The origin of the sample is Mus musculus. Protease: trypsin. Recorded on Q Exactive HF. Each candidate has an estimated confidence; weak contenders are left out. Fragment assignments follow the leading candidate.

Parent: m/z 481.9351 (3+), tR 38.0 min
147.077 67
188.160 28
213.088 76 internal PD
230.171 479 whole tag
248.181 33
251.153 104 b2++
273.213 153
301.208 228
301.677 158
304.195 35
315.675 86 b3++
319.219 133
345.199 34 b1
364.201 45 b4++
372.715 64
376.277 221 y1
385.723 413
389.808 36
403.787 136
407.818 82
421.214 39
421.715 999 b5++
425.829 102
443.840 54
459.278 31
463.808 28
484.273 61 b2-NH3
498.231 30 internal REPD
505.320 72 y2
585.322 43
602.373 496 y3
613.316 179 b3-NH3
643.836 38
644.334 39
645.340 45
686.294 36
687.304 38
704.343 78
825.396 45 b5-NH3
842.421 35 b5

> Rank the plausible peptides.
[+229.1629]-DREPDPEK[+229.1629], 0.99